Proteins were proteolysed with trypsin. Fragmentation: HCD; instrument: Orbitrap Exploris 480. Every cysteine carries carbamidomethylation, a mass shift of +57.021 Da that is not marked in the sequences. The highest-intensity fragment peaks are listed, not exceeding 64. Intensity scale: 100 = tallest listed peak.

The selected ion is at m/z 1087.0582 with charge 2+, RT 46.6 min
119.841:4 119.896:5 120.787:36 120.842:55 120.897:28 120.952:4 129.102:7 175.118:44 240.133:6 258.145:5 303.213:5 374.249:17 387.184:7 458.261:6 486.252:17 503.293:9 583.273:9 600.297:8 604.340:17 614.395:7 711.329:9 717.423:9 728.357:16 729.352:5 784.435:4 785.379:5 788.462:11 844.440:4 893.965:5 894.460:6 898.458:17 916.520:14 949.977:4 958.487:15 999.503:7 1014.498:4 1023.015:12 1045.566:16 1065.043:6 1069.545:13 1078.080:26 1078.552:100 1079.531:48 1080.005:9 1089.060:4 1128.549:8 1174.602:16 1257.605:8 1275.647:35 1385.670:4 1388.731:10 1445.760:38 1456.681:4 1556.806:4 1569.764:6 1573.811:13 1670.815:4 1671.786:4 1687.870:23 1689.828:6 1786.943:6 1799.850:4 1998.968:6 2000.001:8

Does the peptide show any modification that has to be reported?
Nope.

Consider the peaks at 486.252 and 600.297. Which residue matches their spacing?
Observed 114.045, residue mass 114.043, matched to asparagine (N).

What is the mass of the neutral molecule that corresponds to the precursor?
The value is 2172.102 Da, the product of (m/z − 1.00728) and 2.

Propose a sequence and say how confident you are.
1. KEEVNQGLTEEQALTEAKR (confidence 0.99)

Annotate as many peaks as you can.
175.12 is y1+; 303.21 is y2+; 374.25 is y3+; 503.29 is y4+; 604.34 is y5+; 717.42 is y6+; 788.46 is y7+; 916.52 is y8+; 1045.57 is y9+; 1174.60 is y10+; 1275.65 is y11+; 1388.73 is y12+; 1445.76 is y13+; 1573.81 is y14+; 1687.87 is y15+; 844.44 is y15++; 1786.94 is y16+; 893.97 is y16++; 958.49 is y17++; 1023.02 is y18++; 258.15 is b2+; 387.18 is b3+; 486.25 is b4+; 600.30 is b5+; 728.36 is b6+; 785.38 is b7+; 898.46 is b8+; 999.50 is b9+; 1128.55 is b10+; 1257.61 is b11+; 1385.67 is b12+; 1456.68 is b13+; 1569.76 is b14+; 1670.82 is b15+; 1799.85 is b16+; 1998.97 is b18+; 1556.81 is y14-NH3+; 949.98 is y17-NH3++; 1014.50 is y18-NH3++; 240.13 is b2-H2O+; 583.27 is b5-NH3+; 711.33 is b6-NH3+; 458.26 is a4+; 1078.55 is precursor-NH3++; 894.46 is y16++ iso1

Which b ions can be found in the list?
b2, b3, b4, b5, b6, b7, b8, b9, b10, b11, b12, b13, b14, b15, b16 and b18.

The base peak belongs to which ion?
The ion at m/z 1078.552 is precursor-NH3++, corresponding to the whole peptide after loss of ammonia.